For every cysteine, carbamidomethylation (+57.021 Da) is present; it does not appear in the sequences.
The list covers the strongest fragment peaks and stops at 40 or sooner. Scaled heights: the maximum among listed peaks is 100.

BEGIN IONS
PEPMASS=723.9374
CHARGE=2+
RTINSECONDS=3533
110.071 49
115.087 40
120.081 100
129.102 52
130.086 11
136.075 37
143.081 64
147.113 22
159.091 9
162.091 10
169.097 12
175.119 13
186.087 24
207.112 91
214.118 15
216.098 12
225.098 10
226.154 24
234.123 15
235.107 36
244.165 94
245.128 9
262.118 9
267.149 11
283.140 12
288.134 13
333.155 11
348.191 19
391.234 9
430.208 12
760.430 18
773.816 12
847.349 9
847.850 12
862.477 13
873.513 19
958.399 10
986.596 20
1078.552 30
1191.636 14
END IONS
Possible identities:
1) SFLLLILEKNTR | almost certain
Modifications: none
Elemental formula: C67H115N17O18
Calculated monoisotopic mass: 1445.8606 Da
Intensity explained: 31%
Backbone bonds with an ion: 6 of 11
Observed mass: 1445.860 Da
Fragment assignments: imm. F (120.081) | y1 (175.119) | a2 (207.112) | b2 (235.107) | b3 (348.191) | y6 (760.430) | y7 (873.513) | y8 (986.596)

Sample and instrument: The protein sample was treated with trypsin for digestion. The experiment used Q Exactive HF-X as its mass spectrometer.